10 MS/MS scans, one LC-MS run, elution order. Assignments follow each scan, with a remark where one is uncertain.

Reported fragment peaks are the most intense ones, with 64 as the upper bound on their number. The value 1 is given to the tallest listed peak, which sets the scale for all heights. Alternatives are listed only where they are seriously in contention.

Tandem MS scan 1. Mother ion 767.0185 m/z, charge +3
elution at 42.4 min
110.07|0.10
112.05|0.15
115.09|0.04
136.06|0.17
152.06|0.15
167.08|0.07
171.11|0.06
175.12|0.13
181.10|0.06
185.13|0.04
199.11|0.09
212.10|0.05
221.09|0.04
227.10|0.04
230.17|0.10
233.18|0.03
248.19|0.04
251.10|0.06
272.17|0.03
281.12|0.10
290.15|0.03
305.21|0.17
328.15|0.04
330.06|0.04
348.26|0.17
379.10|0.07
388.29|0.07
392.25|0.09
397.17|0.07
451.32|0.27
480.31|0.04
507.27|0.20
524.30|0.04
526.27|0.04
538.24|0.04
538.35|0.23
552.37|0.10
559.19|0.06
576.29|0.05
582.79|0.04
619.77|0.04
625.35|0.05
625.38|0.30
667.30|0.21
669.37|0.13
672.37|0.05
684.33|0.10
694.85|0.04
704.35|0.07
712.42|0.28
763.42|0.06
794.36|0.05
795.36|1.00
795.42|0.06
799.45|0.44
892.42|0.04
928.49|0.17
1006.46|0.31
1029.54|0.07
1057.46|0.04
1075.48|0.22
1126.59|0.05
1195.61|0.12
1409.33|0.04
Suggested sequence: [+304.2071]-SDC[+57.0215]QPNS[+79.9663]PTESSSSK[+304.2071] [very high, 99%]
Explained intensity: 61% | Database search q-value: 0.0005 | Observed mass: 2298.034 Da
Ion assignments: 171.11 -> internal PT-CO | 181.10 -> internal PT-H2O | 199.11 -> internal PT | 212.10 -> internal PN | 305.21 -> tag ion | 328.15 -> internal PTE | 379.10 -> internal PNS[+79.9663] | 392.25 -> b1 | 451.32 -> y1 | 507.27 -> b2 | 538.35 -> y2 | 625.38 -> y3 | 667.30 -> b3 | 712.42 -> y4 | 795.36 -> b4 | 799.45 -> y5 | 892.42 -> b5 | 928.49 -> y6 | 1006.46 -> b6 | 1029.54 -> y7 | 1075.48 -> b7-H3PO4 | 1126.59 -> y8 | 1195.61 -> y9-H3PO4

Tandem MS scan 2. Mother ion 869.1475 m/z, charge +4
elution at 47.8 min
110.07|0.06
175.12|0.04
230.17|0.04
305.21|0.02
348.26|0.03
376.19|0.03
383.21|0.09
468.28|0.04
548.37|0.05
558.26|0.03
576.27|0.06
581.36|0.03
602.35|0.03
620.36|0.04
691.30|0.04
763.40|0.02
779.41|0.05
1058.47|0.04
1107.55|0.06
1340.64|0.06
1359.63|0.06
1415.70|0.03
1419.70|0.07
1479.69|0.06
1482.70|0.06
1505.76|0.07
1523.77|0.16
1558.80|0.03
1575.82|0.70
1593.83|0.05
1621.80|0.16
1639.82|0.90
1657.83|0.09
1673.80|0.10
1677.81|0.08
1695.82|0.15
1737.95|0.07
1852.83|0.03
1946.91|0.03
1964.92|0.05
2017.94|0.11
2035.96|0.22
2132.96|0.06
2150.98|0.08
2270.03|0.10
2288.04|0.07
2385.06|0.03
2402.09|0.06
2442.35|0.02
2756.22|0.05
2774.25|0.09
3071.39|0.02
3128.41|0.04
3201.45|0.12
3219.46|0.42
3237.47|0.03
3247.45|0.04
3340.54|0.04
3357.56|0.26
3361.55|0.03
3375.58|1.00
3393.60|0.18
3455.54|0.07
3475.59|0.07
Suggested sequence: [+304.2071]-S[+79.9663]LDGVSENHDAGPDGDK[+304.2071]REDDAESGGR [moderate, 70%] / [+304.2071]-SLDGVS[+79.9663]ENHDAGPDGDK[+304.2071]REDDAESGGR [very low, 15%]
Observed mass: 3472.561 Da
Ion assignments under the best match: 110.07 -> imm(H) | 175.12 -> y1 | 305.21 -> tag ion | 376.19 -> y4 | 558.26 -> y6-H2O | 576.27 -> y6 | 602.35 -> b3-H3PO4 | 691.30 -> y7 | 1340.64 -> b10-H3PO4 | 1505.76 -> y11-H2O | 1523.77 -> y11 | 1677.81 -> y13-H2O | 1695.82 -> y13 | 1852.83 -> b16-H3PO4 | 1946.91 -> y16-H2O | 1964.92 -> y16 | 2017.94 -> y17-H2O | 2035.96 -> y17 | 2132.96 -> y18-H2O | 2150.98 -> y18 | 2270.03 -> y19-H2O | 2288.04 -> y19 | 2385.06 -> y20-NH3 | 2402.09 -> y20 | 2756.22 -> y24-H2O | 2774.25 -> y24

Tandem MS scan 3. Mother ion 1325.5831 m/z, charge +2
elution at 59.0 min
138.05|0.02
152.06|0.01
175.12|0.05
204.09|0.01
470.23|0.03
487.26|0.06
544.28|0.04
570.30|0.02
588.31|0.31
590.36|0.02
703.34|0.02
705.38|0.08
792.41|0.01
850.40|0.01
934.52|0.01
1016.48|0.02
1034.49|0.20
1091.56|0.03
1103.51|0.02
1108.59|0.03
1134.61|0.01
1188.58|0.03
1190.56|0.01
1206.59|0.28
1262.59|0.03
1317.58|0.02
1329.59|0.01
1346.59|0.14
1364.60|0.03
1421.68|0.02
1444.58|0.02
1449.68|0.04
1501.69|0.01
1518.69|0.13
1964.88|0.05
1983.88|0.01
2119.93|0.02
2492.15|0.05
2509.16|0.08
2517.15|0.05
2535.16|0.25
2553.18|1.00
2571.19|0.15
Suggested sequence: [+304.2071]-ERDSGLEDGGES[+79.9663]PSFDTPSQR [very high, 98%]
Explained intensity: 46% | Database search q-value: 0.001 | Observed mass: 2649.152 Da
Ion assignments: 175.12 -> y1 | 470.23 -> y4-NH3 | 487.26 -> y4 | 570.30 -> y5-H2O | 588.31 -> y5 | 590.36 -> b2 | 703.34 -> y6 | 705.38 -> b3 | 792.41 -> b4 | 850.40 -> y7 | 1016.48 -> y9-H2O | 1034.49 -> y9 | 1091.56 -> b7 | 1103.51 -> y10-H3PO4 | 1188.58 -> b8-H2O | 1206.59 -> b8 | 1346.59 -> y13-H3PO4 | 1421.68 -> a11 | 1444.58 -> y13 | 1449.68 -> b11 | 1518.69 -> b12-H3PO4 | 1964.88 -> b16-H3PO4

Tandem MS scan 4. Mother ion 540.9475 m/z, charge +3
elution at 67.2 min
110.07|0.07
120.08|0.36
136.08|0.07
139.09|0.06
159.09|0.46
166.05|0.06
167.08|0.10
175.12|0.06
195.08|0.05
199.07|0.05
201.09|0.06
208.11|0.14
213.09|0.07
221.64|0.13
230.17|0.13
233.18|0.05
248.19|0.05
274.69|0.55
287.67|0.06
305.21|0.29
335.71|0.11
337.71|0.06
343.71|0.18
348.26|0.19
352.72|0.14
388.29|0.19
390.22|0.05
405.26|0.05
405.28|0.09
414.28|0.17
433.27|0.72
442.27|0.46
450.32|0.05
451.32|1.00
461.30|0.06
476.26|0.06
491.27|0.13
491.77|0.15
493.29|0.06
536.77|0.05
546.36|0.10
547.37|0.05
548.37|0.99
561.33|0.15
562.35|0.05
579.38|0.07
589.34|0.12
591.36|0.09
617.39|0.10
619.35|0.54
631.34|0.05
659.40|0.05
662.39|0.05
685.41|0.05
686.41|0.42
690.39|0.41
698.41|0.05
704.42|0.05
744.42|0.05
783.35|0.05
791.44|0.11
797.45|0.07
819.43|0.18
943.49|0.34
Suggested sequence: [+304.2071]-QWAESS[+79.9663]PK[+304.2071] [high, 90%] / [+304.2071]-QWAES[+79.9663]SPK[+304.2071] [very low, 10%]
Explained intensity: 53% | Observed mass: 1619.821 Da
Ion assignments under the best match: 159.09 -> imm(W) | 201.09 -> internal AE | 274.69 -> y2++ | 305.21 -> tag ion | 352.72 -> y4-H3PO4++ | 405.28 -> a1 | 433.27 -> b1 | 451.32 -> y1 | 548.37 -> y2 | 591.36 -> a2 | 617.39 -> y3-H3PO4 | 619.35 -> b2 | 662.39 -> a3 | 690.39 -> b3 | 704.42 -> y4-H3PO4 | 791.44 -> a4 | 819.43 -> b4

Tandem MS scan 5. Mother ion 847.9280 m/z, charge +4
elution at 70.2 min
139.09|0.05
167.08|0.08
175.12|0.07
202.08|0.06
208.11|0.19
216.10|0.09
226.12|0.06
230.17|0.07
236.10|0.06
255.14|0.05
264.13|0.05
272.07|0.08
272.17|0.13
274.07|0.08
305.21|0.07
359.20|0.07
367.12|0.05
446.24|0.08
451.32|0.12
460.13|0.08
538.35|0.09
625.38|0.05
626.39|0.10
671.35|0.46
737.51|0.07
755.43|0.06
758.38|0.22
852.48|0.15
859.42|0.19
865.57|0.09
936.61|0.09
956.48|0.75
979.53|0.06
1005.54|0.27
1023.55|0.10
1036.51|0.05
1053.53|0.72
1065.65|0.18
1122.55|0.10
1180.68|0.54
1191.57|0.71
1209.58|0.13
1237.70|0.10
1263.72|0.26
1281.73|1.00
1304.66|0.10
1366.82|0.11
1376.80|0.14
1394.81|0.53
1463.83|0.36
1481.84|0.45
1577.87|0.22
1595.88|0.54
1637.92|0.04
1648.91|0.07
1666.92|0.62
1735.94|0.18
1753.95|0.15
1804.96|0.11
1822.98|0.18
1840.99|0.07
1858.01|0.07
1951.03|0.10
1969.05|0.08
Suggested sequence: [+304.2071]-K[+304.2071]QAEDTISNASSQLSS[+79.9663]PPTSPQSSPR [high, 90%] / [+304.2071]-K[+304.2071]QAEDTISNASSQLS[+79.9663]SPPTSPQSSPR [very low, 5%]
Explained intensity: 76% | Observed mass: 3387.683 Da
Ion assignments under the best match: 175.12 -> y1 | 202.08 -> internal SN | 216.10 -> internal SQ | 226.12 -> internal PQ | 255.14 -> y2-NH3 | 272.17 -> y2 | 305.21 -> tag ion | 359.20 -> y3 | 446.24 -> y4 | 671.35 -> y6 | 737.51 -> b1 | 758.38 -> y7 | 859.42 -> y8 | 865.57 -> b2 | 936.61 -> b3 | 956.48 -> y9 | 1036.51 -> y10-NH3 | 1053.53 -> y10 | 1065.65 -> b4 | 1122.55 -> y11-H3PO4 | 1180.68 -> b5 | 1209.58 -> y12-H3PO4 | 1263.72 -> b6-H2O | 1281.73 -> b6 | 1366.82 -> a7 | 1376.80 -> b7-H2O | 1394.81 -> b7 | 1463.83 -> b8-H2O | 1481.84 -> b8 | 1577.87 -> b9-H2O | 1595.88 -> b9 | 1648.91 -> b10-H2O | 1666.92 -> b10 | 1735.94 -> b11-H2O | 1753.95 -> b11 | 1822.98 -> b12-H2O | 1840.99 -> b12 | 1951.03 -> b13-H2O | 1969.05 -> b13

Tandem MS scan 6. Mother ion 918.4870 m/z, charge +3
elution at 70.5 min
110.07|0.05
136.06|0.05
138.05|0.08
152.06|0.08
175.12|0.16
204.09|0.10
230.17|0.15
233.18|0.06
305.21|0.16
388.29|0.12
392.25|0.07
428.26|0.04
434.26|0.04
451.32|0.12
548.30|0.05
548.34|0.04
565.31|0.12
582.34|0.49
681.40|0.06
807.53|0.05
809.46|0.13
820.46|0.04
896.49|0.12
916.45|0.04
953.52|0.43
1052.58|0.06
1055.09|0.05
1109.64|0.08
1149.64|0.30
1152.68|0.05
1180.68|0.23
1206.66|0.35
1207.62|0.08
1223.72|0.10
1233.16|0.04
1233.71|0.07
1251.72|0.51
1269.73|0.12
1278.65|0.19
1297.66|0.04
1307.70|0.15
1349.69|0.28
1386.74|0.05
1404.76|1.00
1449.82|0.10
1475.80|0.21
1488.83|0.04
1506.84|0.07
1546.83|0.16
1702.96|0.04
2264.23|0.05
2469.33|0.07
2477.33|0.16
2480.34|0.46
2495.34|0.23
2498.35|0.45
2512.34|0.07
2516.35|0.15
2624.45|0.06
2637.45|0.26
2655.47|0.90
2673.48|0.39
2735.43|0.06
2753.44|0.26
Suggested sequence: [+304.2071]-SSS[+79.9663]K[+304.2071]EAAPTGPVGSGAVPGPGVR [low, 50%] / [+304.2071]-SS[+79.9663]SK[+304.2071]EAAPTGPVGSGAVPGPGVR [low, 45%]
Observed mass: 2752.439 Da
Ion assignments under the best match: 175.12 -> y1 | 305.21 -> tag ion | 392.25 -> b1 | 428.26 -> y4 | 548.30 -> b3-H3PO4 | 565.31 -> y6-NH3 | 582.34 -> y6 | 681.40 -> y7 | 809.46 -> y9 | 896.49 -> y10 | 953.52 -> y11 | 1052.58 -> y12 | 1109.64 -> b5-H3PO4 | 1149.64 -> y13 | 1180.68 -> b6-H3PO4 | 1206.66 -> y14 | 1207.62 -> b5 | 1251.72 -> b7-H3PO4 | 1278.65 -> b6 | 1307.70 -> y15 | 1349.69 -> b7 | 1386.74 -> y16-H2O | 1404.76 -> y16 | 1449.82 -> b9-H3PO4 | 1475.80 -> y17 | 1506.84 -> b10-H3PO4 | 1546.83 -> y18 | 1702.96 -> b12-H3PO4 | 2264.23 -> y22-H3PO4 | 2753.44 -> precursor

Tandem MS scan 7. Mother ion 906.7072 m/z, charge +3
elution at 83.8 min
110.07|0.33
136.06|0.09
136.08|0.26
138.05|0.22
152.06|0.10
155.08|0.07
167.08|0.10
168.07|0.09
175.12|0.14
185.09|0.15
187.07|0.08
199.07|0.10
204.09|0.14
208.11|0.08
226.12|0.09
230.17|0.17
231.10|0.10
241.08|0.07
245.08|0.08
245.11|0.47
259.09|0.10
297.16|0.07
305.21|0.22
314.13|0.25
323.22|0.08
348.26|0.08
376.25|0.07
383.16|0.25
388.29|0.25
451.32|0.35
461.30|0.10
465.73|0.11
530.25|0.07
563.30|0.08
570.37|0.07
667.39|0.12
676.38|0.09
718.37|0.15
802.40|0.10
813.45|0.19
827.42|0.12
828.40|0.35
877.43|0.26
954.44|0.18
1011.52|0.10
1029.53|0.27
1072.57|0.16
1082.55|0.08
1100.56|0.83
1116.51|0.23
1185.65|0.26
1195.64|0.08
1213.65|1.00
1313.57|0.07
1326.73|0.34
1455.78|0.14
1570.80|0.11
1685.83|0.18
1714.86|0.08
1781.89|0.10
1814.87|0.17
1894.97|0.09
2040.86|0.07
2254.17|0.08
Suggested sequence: [+304.2071]-AENNSGVES[+79.9663]SSGYGS[+79.9663]PGPTWDR [very low, 20%] / [+304.2071]-AENNSGVESS[+79.9663]SGYGS[+79.9663]PGPTWDR [very low, 15%] / [+304.2071]-AENNSGVESSS[+79.9663]GYGS[+79.9663]PGPTWDR [very low, 15%]
Observed mass: 2717.100 Da
Ion assignments under the best match: 136.08 -> imm(Y) | 175.12 -> y1 | 305.21 -> tag ion | 348.26 -> a1 | 376.25 -> b1 | 802.40 -> b5-H2O | 828.40 -> y7 | 877.43 -> b6 | 954.44 -> y9-H3PO4

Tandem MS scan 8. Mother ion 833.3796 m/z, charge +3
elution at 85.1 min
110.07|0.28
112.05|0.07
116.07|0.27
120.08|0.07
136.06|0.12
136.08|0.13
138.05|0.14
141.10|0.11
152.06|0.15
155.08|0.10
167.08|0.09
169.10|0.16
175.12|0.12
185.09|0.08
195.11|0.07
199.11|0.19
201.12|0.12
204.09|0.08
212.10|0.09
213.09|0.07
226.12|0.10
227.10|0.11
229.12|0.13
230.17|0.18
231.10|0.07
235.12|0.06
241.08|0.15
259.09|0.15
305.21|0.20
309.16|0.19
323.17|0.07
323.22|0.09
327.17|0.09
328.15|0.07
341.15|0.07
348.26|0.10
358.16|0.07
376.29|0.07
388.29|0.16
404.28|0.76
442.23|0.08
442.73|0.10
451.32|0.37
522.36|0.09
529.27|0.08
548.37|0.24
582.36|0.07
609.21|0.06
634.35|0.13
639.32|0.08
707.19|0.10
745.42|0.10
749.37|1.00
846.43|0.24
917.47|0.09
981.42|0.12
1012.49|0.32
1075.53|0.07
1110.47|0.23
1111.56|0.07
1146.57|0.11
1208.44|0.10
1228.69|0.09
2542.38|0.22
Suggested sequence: [+304.2071]-GSGQDPAGTAPETLEQTEGAT[+79.9663]P [low, 55%] / [+304.2071]-GSGQDPAGTAPET[+79.9663]LEQTEGATP [very low, 20%] / [+304.2071]-GSGQDPAGTAPETLEQT[+79.9663]EGATP [very low, 10%]
Observed mass: 2497.117 Da
Ion assignments under the best match: 116.07 -> y1 | 199.11 -> y2-H3PO4 | 226.12 -> internal PAG | 305.21 -> tag ion | 327.17 -> y4-H3PO4 | 328.15 -> internal PET | 341.15 -> internal QDP | 634.35 -> b4 | 749.37 -> b5 | 846.43 -> b6 | 917.47 -> b7 | 1075.53 -> b9 | 1146.57 -> b10

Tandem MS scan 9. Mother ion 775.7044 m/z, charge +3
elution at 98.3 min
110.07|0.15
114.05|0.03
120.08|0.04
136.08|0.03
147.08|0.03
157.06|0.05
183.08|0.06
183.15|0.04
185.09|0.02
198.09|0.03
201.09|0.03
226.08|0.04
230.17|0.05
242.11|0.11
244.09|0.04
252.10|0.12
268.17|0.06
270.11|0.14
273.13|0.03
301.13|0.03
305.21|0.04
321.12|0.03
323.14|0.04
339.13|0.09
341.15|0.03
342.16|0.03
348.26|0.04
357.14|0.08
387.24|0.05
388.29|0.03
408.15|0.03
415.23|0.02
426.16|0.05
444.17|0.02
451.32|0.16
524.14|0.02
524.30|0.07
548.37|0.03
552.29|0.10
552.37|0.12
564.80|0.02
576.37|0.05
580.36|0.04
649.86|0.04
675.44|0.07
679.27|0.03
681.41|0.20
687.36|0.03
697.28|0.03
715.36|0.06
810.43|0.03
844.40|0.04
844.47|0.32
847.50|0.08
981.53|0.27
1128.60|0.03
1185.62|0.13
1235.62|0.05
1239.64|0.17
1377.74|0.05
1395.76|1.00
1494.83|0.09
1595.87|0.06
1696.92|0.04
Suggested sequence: [+42.0106]-ASS[+79.9663]SSSTTVPLGFHYETK[+304.2071] [low, 60%] / [+42.0106]-ASSS[+79.9663]SSTTVPLGFHYETK[+304.2071] [very low, 20%] / [+42.0106]-AS[+79.9663]SSSSTTVPLGFHYETK[+304.2071] [very low, 15%] / [+42.0106]-ASSSS[+79.9663]STTVPLGFHYETK[+304.2071] [very low, 5%]
Observed mass: 2324.091 Da
Ion assignments under the best match: 110.07 -> imm(H) | 114.05 -> b1 | 120.08 -> imm(F) | 136.08 -> imm(Y) | 183.08 -> b2-H2O | 201.09 -> b2 | 268.17 -> internal PLG | 270.11 -> b3-H3PO4 | 273.13 -> internal HY-CO | 301.13 -> internal HY | 305.21 -> tag ion | 342.16 -> internal GFH | 357.14 -> b4-H3PO4 | 415.23 -> internal PLGF | 444.17 -> b5-H3PO4 | 451.32 -> y1 | 524.14 -> b5-H2O | 552.29 -> internal PLGFH | 552.37 -> y2 | 564.80 -> y6++ | 649.86 -> y8++ | 681.41 -> y3 | 715.36 -> internal PLGFHY | 844.47 -> y4 | 981.53 -> y5 | 1128.60 -> y6 | 1185.62 -> y7 | 1377.74 -> y9-H2O | 1395.76 -> y9 | 1494.83 -> y10 | 1595.87 -> y11 | 1696.92 -> y12

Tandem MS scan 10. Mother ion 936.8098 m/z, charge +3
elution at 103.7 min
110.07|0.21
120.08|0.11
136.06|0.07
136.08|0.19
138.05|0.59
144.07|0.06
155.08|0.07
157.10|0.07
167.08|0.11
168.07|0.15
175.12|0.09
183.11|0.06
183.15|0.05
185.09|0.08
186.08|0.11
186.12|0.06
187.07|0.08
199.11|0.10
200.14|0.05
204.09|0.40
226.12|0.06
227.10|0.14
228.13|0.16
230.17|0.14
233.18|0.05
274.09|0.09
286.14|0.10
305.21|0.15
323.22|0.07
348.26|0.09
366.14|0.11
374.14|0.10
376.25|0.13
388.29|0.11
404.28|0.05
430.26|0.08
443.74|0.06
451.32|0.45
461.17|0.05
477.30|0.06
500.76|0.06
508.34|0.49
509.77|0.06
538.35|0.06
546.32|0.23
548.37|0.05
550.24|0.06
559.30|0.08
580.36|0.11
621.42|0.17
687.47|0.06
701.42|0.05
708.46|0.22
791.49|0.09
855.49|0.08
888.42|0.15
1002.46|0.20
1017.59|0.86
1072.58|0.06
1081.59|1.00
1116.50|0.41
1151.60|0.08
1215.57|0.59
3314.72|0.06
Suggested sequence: [+304.2071]-ATS[+79.9663]PFNNVGEVQVPEM[+15.9949]SLGK[+304.2071] [very high, 99%]
Explained intensity: 62% | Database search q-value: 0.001 | Observed mass: 2807.408 Da
Ion assignments: 120.08 -> imm(F) | 157.10 -> internal VG | 187.07 -> internal GE | 199.11 -> internal PE-CO | 200.14 -> internal VQ-CO | 227.10 -> internal PE | 228.13 -> internal VQ | 286.14 -> internal VGE | 305.21 -> tag ion | 348.26 -> a1 | 374.14 -> internal PEM[+15.9949] | 376.25 -> b1 | 451.32 -> y1 | 461.17 -> internal PEM[+15.9949]S | 477.30 -> b2 | 508.34 -> y2 | 546.32 -> b3-H3PO4 | 621.42 -> y3 | 708.46 -> y4 | 791.49 -> y5-CH4SO | 855.49 -> y5 | 888.42 -> b5 | 1002.46 -> b6 | 1017.59 -> y7-CH4SO | 1081.59 -> y7 | 1116.50 -> b7 | 1215.57 -> b8

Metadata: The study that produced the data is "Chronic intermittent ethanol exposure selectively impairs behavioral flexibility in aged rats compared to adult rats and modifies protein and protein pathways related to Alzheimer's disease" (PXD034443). The sample was sourced from Rattus norvegicus. Sample details: material: hippocampus; time: aged (70 weeks old at start); extract: phosphopeptide enrichment; tmt mix: ethanol gavage and water gavage rats; fraction: 11. Cleavage enzyme: trypsin. Measured on Q Exactive HF.